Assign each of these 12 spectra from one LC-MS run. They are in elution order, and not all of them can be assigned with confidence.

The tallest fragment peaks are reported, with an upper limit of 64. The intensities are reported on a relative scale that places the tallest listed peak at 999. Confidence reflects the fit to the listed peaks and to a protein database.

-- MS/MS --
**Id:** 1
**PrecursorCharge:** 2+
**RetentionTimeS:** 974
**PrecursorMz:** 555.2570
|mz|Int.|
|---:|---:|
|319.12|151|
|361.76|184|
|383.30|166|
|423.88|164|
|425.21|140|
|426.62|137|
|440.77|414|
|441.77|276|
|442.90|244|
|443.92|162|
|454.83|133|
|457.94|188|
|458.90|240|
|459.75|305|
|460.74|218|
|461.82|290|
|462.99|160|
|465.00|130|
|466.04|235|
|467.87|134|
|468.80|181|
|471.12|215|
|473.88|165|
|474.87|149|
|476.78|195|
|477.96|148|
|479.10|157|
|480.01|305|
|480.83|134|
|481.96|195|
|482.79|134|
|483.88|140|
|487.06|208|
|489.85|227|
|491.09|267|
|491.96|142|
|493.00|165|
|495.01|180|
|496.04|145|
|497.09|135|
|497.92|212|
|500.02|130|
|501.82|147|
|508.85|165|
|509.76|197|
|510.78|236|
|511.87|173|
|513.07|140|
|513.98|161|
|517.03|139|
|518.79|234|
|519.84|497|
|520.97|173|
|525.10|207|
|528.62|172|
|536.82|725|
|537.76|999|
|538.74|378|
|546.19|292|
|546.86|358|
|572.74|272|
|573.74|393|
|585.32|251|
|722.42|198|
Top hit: AGTSAHSDHAR
Match probability: 0.99
PTMs: none
Error: -1.4 ppm
Matched intensity: 12%
Measured neutral mass: 1108.499 Da
Termini: one end was not made by the enzyme
What each peak is:
519.84  y10^2+
440.77  y8^2+
585.32  y5
525.10  b6
722.42  y6
383.30  y3

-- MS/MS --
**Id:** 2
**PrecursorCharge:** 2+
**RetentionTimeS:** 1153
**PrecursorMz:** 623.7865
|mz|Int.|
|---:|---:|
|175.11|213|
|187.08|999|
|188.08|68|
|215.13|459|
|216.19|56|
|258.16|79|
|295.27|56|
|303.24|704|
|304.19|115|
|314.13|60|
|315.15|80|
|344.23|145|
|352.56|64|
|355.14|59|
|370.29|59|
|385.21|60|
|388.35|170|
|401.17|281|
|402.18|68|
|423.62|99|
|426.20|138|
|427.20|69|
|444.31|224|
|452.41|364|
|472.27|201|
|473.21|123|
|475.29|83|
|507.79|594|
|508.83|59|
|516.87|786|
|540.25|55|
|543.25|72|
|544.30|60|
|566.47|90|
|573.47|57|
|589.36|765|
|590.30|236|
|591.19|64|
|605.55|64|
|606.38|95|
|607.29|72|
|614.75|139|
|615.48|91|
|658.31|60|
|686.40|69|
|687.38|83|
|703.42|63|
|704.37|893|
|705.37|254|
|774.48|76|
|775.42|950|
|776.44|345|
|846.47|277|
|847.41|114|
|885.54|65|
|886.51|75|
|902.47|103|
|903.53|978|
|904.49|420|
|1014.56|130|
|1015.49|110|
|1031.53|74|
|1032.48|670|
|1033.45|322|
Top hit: DVEGAAN(+0.98)NGDKR
Match probability: 0.65
Other candidates: DVEGAANN(+0.98)GDKR (prob. 0.30)
Too few site-determining ions to place the modification firmly.
Measured neutral mass: 1245.558 Da
What each peak is (best match):
187.08  a2
903.53  y9
775.42  y7
704.37  y6
516.87  y10^2+
589.36  y5
303.24  y2
1032.48  y10
215.13  b2
904.49  y9 13C
452.41  y9^2+
776.44  y7 13C
1033.45  y10 13C
401.17  b4
846.47  y8
705.37  y6 13C
590.30  y5 13C
444.31  a5
175.11  y1
472.27  b5
388.35  y7^2+
344.23  b3
614.75  precursor-H2O^2+
1014.56  y10-H2O
847.41  y8 13C
566.47  y11^2+
475.29  y4
687.38  y6-NH3
886.51  y9-NH3
543.25  b6
686.40  y6-H2O
402.18  b4 13C
885.54  y9-H2O
658.31  b7

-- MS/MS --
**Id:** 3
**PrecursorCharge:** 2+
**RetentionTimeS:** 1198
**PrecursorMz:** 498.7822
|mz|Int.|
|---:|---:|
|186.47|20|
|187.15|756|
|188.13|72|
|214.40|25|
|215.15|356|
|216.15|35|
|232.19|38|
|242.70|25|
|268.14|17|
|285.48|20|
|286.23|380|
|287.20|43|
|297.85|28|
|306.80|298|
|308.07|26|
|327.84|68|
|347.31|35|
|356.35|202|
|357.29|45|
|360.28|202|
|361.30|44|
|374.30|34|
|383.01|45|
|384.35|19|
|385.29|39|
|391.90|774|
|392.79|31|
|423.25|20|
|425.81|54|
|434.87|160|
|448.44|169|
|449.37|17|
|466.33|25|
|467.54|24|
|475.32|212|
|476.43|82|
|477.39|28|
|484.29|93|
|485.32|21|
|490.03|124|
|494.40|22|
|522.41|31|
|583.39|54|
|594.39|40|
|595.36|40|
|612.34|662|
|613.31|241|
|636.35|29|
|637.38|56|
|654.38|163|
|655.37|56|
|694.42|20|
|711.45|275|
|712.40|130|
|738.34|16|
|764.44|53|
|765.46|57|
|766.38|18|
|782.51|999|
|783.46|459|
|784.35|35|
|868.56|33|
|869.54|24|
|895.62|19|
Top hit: TIAVHDGRK
Match probability: 0.99
PTMs: none
Error: -1.4 ppm
Matched intensity: 81%
Measured neutral mass: 995.550 Da
Termini: one end was not made by the enzyme
What each peak is:
782.51  y7
391.90  y7^2+
187.15  a2
612.34  y5
783.46  y7 13C
286.23  b3
215.15  b2
306.80  y5^2+
711.45  y6
613.31  y5 13C
475.32  y4
360.28  y3
356.35  y6^2+
448.44  y8^2+
712.40  y6 13C
490.03  precursor-H2O^2+
476.43  y4 13C
765.46  y7-NH3
637.38  b6
764.44  y7-H2O
361.30  y3 13C
594.39  y5-H2O
385.29  b4
522.41  b5
494.40  a5
766.38  y7-NH3 13C

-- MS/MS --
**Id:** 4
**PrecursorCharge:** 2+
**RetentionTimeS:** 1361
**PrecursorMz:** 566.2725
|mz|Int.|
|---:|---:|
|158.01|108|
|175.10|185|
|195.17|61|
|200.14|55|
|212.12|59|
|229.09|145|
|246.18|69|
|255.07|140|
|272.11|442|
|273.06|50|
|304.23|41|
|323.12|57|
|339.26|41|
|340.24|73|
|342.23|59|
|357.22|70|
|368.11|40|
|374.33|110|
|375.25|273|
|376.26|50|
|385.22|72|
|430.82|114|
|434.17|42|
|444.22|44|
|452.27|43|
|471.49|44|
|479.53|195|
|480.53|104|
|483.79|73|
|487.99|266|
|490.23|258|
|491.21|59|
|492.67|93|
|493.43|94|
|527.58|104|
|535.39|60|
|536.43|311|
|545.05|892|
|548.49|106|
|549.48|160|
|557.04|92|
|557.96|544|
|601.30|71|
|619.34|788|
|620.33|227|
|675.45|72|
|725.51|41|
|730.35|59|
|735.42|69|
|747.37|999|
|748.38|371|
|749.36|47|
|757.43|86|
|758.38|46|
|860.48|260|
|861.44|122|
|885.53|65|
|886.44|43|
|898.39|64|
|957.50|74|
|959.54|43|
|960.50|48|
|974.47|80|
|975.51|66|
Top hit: (+43.01)-NNLKEDAER
Match probability: 0.85
Other candidates: anything else (prob. 0.15)
PTMs: carbamylation on the N-terminus
Error: -1.0 ppm
Matched intensity: 55%
Measured neutral mass: 1130.530 Da
What each peak is:
747.37  y6
619.34  y5
272.11  b2
748.38  y6 13C
375.25  y3
487.99  y8^2+
860.48  y7
490.23  y4
620.33  y5 13C
175.10  y1
255.07  b2-NH3
861.44  y7 13C
430.82  y7^2+
374.33  y6^2+
158.01  b1
757.43  b6
974.47  y8
385.22  b3
601.30  y5-H2O
730.35  y6-NH3
491.21  y4 13C
376.26  y3 13C
758.38  b6 13C
304.23  y2
368.11  b3-NH3

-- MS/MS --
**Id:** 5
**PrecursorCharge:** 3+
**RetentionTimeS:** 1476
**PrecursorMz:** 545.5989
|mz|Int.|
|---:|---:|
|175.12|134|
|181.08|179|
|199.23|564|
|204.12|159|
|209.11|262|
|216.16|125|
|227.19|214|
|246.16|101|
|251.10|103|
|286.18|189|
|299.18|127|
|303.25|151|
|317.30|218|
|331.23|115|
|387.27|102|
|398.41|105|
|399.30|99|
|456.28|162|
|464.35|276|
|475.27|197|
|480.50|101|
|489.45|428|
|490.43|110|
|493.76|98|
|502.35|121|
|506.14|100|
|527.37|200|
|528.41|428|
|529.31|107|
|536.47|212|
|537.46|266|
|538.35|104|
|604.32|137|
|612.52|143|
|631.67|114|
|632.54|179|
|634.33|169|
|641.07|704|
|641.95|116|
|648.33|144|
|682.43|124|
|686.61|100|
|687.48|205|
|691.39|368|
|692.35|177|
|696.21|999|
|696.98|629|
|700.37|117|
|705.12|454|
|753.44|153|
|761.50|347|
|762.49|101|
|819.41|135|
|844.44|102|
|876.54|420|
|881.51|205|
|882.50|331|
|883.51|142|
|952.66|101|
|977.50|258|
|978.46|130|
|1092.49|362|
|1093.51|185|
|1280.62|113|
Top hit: ILQGMN(+0.98)GTQSEGDRK
Match probability: 0.95
PTMs: deamidation on N6
Error: +1.2 ppm
Matched intensity: 38%
Measured neutral mass: 1633.775 Da
What each peak is:
641.07  y12^2+
199.23  a2
705.12  y13^2+
489.45  y9^2+
691.39  y6
1092.49  y10
761.50  y14^2+
977.50  y9
227.19  b2
475.27  y4
286.18  y2-NH3
1093.51  y10 13C
692.35  y6 13C
303.25  y2
612.52  y11^2+
604.32  y5
819.41  y7
978.46  y9 13C
1280.62  y12

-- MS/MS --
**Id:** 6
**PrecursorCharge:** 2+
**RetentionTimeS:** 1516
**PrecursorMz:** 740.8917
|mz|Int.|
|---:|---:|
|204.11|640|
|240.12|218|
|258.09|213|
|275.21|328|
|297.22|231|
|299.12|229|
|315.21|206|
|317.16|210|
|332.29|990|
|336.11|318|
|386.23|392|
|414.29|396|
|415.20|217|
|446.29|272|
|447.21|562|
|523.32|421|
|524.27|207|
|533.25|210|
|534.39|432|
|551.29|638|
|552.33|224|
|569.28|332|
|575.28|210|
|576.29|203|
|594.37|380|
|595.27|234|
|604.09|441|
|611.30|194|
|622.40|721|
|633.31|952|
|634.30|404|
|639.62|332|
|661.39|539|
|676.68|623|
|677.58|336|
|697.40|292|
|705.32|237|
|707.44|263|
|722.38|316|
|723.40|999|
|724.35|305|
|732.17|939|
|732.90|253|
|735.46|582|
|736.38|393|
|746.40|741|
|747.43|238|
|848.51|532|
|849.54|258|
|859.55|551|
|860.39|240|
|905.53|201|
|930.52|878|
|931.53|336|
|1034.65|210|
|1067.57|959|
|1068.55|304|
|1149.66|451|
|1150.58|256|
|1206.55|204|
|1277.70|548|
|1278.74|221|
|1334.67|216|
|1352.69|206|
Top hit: KGEVHAILGEN(+0.98)GAGK
Match probability: 0.99
PTMs: deamidation on N11
Error: +0.5 ppm
Matched intensity: 72%
Measured neutral mass: 1479.769 Da
What each peak is:
332.29  y4
1067.57  y11
633.31  y7
732.17  precursor-H2O^2+
930.52  y10
746.40  y8
622.40  b6
204.11  y2
551.29  b5
735.46  b7
447.21  y5
859.55  y9
1277.70  b13
848.51  b8
1149.66  b11
604.09  b12^2+
534.39  y11^2+ or b5-NH3
523.32  a5
634.30  y7 13C
414.29  b4
386.23  a4
594.37  a6
931.53  y10 13C
275.21  y3
1068.55  y11 13C
707.44  a7
849.54  b8 13C
1150.58  b11 13C
860.39  y9 13C
747.43  y8 13C
297.22  b3-H2O
552.33  b5 13C
1278.74  b13 13C
1334.67  b14
258.09  y3-NH3
1034.65  b10
317.16  y7^2+
533.25  b5-H2O
1352.69  y14
315.21  b3
1206.55  b12
576.29  y6
905.53  b9

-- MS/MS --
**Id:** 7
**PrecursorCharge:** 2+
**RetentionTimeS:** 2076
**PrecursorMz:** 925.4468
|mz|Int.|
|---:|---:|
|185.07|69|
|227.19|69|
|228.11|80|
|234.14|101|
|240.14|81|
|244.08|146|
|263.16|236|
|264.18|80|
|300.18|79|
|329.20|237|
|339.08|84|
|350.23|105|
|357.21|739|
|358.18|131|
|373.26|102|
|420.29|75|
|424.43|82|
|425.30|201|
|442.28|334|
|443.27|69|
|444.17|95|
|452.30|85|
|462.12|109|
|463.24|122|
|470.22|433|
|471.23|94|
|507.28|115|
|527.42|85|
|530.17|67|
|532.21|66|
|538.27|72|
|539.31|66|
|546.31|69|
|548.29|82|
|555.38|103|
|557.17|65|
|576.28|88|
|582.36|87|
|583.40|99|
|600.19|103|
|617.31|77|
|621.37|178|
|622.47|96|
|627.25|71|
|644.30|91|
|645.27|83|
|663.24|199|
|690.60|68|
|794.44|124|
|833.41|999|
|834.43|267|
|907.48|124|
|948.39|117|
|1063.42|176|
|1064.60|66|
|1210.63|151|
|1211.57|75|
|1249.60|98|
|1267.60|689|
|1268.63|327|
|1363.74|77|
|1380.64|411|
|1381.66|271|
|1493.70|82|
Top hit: LGGEIIGFDDPN(+0.98)NSSVSK
Match probability: 0.90
Other candidates: LGGEIIGFDDPNN(+0.98)SSVSK (prob. 0.05)
Too few site-determining ions to place the modification firmly.
PTMs: deamidation on N12
Error: +2.7 ppm
Matched intensity: 67%
Measured neutral mass: 1848.879 Da
What each peak is (best match):
833.41  y8
357.21  b4
1267.60  y12
470.22  b5
1380.64  y13
442.28  a5
1268.63  y12 13C
1381.66  y13 13C
834.43  y8 13C
329.20  a4
621.37  y6
1063.42  y10
1210.63  y11
358.18  b4 13C
948.39  y9
507.28  y5
555.38  a6
234.14  y2
583.40  b6
1249.60  y12-H2O
622.47  y6 13C
471.23  b5 13C
452.30  b5-H2O
339.08  b4-H2O
1493.70  y14
228.11  b3
1363.74  y13-NH3
420.29  y4
532.21  y10^2+
1064.60  y10 13C

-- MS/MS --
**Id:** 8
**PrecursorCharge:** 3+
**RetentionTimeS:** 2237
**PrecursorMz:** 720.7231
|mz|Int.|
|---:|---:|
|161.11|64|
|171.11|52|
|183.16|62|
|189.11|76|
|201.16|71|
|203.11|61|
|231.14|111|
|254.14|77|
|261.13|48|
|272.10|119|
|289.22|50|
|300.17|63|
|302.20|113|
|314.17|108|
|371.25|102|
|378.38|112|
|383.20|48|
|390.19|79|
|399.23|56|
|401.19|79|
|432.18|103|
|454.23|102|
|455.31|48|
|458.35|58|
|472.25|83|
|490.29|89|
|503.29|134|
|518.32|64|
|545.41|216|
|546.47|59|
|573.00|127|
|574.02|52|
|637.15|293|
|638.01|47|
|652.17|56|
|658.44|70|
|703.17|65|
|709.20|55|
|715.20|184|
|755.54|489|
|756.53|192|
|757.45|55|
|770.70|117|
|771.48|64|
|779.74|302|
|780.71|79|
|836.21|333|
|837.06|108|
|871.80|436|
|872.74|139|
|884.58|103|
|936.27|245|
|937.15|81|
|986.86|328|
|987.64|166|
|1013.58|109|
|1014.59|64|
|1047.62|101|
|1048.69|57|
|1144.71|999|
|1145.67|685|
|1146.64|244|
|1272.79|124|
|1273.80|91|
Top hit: STTEAIQ(+0.98)GVKPYEPLSLLGR
Match probability: 0.90
PTMs: deamidation on Q7
Error: +0.0 ppm
Matched intensity: 68%
Measured neutral mass: 2159.147 Da
What each peak is:
1144.71  y10
1145.67  y10 13C
755.54  y7
871.80  y16^2+
836.21  y15^2+
986.86  y18^2+
779.74  y14^2+
637.15  y11^2+
936.27  y17^2+
545.41  y5
756.53  y7 13C
573.00  y10^2+
1272.79  y11
272.10  b3-H2O
770.70  y14-H2O^2+
302.20  b6^2+
378.38  y7^2+
884.58  y8
1047.62  y9
1273.80  y11 13C
490.29  b5
472.25  b5-H2O
401.19  b4-H2O
189.11  b2
658.44  y6
161.11  a2
546.47  y5 13C
458.35  y4
1048.69  y9 13C
171.11  b2-H2O

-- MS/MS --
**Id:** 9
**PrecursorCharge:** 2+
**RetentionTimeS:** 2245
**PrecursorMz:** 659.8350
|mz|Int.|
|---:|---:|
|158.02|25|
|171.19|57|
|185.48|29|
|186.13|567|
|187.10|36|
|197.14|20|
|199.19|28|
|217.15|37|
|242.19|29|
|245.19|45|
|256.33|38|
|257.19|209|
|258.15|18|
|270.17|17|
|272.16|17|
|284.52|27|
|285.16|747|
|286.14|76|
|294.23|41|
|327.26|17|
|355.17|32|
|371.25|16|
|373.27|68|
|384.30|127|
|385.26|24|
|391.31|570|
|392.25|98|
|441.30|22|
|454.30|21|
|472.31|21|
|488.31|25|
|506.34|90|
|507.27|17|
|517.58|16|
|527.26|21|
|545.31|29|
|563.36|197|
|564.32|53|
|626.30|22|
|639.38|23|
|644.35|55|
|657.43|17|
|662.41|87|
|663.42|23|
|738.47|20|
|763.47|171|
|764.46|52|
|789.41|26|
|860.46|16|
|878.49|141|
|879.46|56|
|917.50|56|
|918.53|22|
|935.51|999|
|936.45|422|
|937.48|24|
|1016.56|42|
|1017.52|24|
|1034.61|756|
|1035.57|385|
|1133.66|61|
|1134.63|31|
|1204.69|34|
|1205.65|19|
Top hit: (+43.01)-AAVVGDTVGDPFK
Match probability: 0.90
PTMs: carbamylation on the N-terminus
Error: -0.8 ppm
Matched intensity: 88%
Measured neutral mass: 1317.655 Da
What each peak is:
935.51  y9
1034.61  y10
285.16  b3
391.31  y3
186.13  b2
936.45  y9 13C
1035.57  y10 13C
257.19  a3
563.36  y5
763.47  y7
878.49  y8
384.30  b4
392.25  y3 13C
506.34  y4
662.41  y6
1133.66  y11
879.46  y8 13C
917.50  y9-H2O
644.35  y6-H2O
564.32  y5 13C
764.46  y7 13C
1016.56  y10-H2O
294.23  y2
1204.69  y12
1134.63  y11 13C
545.31  y5-H2O
488.31  y4-H2O
385.26  b4 13C
639.38  b7-H2O
663.42  y6 13C
441.30  b5
738.47  b8-H2O
1205.65  y12 13C
657.43  b7
507.27  y4 13C
860.46  y8-H2O

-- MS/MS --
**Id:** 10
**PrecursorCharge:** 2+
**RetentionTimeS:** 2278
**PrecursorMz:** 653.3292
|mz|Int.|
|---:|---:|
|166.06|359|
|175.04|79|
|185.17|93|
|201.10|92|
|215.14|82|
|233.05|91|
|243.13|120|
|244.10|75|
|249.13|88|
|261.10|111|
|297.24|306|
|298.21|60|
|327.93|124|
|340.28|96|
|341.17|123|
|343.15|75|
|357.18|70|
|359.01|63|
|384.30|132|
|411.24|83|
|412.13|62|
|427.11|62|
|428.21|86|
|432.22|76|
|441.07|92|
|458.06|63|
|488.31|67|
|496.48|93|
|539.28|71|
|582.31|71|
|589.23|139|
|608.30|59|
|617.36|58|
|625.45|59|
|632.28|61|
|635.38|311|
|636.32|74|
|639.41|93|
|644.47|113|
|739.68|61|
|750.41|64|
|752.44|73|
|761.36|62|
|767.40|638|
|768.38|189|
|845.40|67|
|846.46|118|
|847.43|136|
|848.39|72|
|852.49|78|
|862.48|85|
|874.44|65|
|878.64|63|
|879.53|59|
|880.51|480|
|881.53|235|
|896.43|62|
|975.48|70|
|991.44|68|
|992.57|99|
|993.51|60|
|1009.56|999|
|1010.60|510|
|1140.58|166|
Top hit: KGQNPELIEMF
Match probability: 0.99
PTMs: none
Error: +0.3 ppm
Matched intensity: 58%
Measured neutral mass: 1304.644 Da
Termini: one end was not made by the enzyme
What each peak is:
1009.56  b9
767.40  b7
1010.60  b9 13C
880.51  b8
166.06  y1
297.24  y2 or b3-NH3
881.53  b8 13C
768.38  b7 13C
1140.58  b10
384.30  b7^2+
327.93  b6^2+
644.47  precursor-H2O^2+
992.57  y8 or b9-NH3
428.21  b4
862.48  b8-H2O
411.24  b4-NH3
852.49  a8
539.28  y4
975.48  y8-NH3
991.44  b9-H2O
750.41  b7-NH3

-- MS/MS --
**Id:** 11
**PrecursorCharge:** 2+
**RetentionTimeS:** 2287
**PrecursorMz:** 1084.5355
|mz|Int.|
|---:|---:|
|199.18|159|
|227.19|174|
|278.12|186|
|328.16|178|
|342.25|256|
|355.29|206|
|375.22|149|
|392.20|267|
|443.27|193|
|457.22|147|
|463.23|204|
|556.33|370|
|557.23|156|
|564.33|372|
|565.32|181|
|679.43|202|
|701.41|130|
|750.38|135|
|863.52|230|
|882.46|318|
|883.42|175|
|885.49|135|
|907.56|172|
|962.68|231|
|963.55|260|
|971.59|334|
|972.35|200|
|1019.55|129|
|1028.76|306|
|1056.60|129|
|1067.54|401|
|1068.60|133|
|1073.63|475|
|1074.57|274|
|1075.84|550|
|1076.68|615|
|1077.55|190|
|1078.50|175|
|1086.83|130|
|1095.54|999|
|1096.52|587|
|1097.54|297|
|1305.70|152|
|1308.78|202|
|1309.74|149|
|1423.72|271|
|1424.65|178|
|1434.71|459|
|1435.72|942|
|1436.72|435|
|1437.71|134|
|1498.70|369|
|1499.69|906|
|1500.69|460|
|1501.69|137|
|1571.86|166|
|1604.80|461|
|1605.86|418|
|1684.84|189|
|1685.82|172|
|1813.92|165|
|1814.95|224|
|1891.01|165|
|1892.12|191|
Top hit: ILQENFDNVPIALDTANMK with a sodium ion in place of a proton (+21.982 Da); the site is not settled
Match probability: 0.45
Other candidates: LLQENFDNVPIALDTANMK, carrying a sodium ion in place of a proton (+21.982 Da) at an undetermined site (prob. 0.45)
The sequence fits with Ile and with Leu.
Measured neutral mass: 2167.056 Da
What each peak is (best match):
1095.54  b9
1096.52  b9 13C
1075.84  precursor-H2O^2+
1073.63  y10
1604.80  b14
1605.86  b14 13C
564.33  y5
971.59  y17^2+
882.46  b7
1074.57  y10 13C
1423.72  y13
392.20  y3
962.68  y17-H2O^2+
863.52  y8
1814.95  y16 13C
355.29  b3
463.23  y4
679.43  y6
1892.12  b17 13C
1684.84  y15
278.12  y2
565.32  y5 13C
1424.65  y13 13C
883.42  b7 13C
227.19  b2
907.56  y16^2+
1685.82  y15 13C
1891.01  b17
1813.92  y16
199.18  a2
1305.70  b11
375.22  y3-NH3
1056.60  y10-NH3

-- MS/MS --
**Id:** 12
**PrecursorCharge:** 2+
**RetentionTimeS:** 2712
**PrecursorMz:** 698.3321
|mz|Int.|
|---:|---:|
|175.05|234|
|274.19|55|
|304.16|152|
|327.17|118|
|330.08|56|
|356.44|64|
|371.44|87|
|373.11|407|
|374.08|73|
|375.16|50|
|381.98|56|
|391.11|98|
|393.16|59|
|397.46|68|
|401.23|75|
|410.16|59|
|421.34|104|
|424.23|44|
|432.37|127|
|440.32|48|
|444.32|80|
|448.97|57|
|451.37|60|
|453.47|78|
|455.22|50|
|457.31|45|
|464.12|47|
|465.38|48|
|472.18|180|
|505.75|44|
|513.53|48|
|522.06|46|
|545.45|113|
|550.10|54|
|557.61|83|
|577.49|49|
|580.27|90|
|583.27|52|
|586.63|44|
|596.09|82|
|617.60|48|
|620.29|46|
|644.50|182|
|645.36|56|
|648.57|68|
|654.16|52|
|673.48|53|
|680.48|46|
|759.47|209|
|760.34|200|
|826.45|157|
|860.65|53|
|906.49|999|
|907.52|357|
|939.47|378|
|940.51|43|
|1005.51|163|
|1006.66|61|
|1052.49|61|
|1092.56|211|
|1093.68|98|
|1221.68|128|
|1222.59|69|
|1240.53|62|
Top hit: (+43.01)-MESVFDVLQER
Match probability: 0.85
Other candidates: anything else (prob. 0.15)
PTMs: carbamylation on the N-terminus
Error: -0.3 ppm
Matched intensity: 53%
Measured neutral mass: 1394.650 Da
What each peak is:
906.49  y7
373.11  b3-H2O
907.52  y7 13C
175.05  b1 or y1
1092.56  b9 or y9
759.47  y6
644.50  y5
472.18  b4-H2O
1005.51  y8
304.16  b2 or y2
1221.68  y10 or b10
432.37  y3
545.45  y4
391.11  b3
371.44  y6-H2O^2+
374.08  b3-H2O 13C
1006.66  y8 13C
645.36  y5 13C

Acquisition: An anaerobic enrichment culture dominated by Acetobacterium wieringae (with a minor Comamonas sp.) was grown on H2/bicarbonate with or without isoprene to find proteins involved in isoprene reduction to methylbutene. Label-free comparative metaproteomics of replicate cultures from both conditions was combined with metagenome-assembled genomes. The sample: organism: enrichment culture (Acetobacterium wieringae and Comamonas sp.); material: cells; medium: H2/bicarbonate minimal medium; treatment: no isoprene; time: 10 days. Protease for the digest: trypsin. The mass spectrometer used was Orbitrap Fusion Lumos, with HCD as the fragmentation method. Fragment m/z values are accurate only to about 0.5.